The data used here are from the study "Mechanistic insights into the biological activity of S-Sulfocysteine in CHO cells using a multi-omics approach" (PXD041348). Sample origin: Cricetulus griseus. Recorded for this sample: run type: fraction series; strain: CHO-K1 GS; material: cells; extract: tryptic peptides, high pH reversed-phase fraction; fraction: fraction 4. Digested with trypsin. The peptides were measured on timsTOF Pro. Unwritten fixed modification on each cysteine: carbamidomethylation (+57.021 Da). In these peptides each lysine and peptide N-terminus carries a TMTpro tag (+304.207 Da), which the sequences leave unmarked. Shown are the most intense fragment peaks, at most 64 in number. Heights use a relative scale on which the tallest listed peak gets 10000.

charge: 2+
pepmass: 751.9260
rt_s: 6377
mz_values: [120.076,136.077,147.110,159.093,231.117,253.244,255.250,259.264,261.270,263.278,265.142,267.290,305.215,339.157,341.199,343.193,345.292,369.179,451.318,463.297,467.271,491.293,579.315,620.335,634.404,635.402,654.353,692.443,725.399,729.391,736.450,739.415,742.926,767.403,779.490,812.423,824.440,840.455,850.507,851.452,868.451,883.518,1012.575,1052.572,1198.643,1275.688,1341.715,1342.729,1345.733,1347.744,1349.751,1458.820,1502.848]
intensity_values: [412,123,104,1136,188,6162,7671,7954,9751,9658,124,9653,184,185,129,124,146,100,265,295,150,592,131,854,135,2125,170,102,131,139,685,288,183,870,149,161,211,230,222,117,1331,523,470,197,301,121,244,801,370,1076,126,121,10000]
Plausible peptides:
1. WEFTPSK | very likely, 90%
Modified residues: only the fixed ones
Chemical formula: C59[13C]14H109N11[15N]4O18
Theoretical neutral mass: 1501.8426 Da
Organism: Cricetulus griseus
What each peak is: prec = 1502.848, y3 = 635.402, b4 = 868.451, imm(W) = 159.093, b3 = 767.403, b2 = 620.335, y4 = 736.450, b1 = 491.293, y5 = 883.518, a1 = 463.297, a3 = 739.415, y1 = 451.318, a4 = 840.455, whole tag = 305.215, prec-H2O²⁺ = 742.926